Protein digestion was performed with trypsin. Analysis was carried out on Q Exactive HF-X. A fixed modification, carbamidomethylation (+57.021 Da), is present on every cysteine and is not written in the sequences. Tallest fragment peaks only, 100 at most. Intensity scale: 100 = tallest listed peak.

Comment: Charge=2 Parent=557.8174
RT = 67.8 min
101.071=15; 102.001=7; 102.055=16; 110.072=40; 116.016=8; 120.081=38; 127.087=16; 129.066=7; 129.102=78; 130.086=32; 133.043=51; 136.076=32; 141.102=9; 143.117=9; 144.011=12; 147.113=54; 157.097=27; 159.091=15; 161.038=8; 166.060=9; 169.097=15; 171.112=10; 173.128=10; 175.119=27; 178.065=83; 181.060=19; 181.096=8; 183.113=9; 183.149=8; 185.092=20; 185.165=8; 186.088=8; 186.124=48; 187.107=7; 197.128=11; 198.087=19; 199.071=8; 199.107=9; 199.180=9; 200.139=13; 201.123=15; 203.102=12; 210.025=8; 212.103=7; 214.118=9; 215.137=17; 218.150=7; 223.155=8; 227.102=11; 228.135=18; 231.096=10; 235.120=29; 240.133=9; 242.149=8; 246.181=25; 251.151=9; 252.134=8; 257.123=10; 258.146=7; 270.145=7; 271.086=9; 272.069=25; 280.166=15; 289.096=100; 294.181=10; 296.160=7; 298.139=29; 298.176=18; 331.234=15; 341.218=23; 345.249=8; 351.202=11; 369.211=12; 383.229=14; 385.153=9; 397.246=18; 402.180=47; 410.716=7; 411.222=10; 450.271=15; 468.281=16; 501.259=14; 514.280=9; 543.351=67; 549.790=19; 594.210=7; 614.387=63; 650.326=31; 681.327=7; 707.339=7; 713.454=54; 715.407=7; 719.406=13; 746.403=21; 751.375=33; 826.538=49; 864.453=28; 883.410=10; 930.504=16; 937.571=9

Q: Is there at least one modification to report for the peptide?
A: No.

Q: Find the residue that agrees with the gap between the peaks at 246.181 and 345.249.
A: A gap of 99.068 fits valine (V), residue mass 99.068.

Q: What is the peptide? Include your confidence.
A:
* CQLVAPTVVK (very strong, 99%)

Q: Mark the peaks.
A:
  101.071 Q immonium
  129.102 y1-18
  130.086 y1-17
  133.043 a1
  147.113 y1
  246.181 y2
  252.134 int(APT-18)
  270.145 int(APT)
  271.086 b2-18
  272.069 b2-17
  280.166 int(PTV-18)
  289.096 b2
  298.176 int(PTV)
  341.218 int(QLV)
  345.249 y3
  369.211 int(VAPT)
  385.153 b3-17
  397.246 int(PTVV)
  402.180 b3
  543.351 y5
  614.387 y6
  713.454 y7
  826.538 y8
  937.571 y9-17

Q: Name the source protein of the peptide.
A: Saposin B-type domain-containing protein (DPMN_024834, A0A9D4LS46, Dreissena polymorpha), residues 67 to 76.

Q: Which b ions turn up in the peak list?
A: b2 and b3.

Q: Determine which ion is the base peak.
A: The ion b2 gives the peak at m/z 289.096; it corresponds to the first 2 residues (CQ), charge 1+.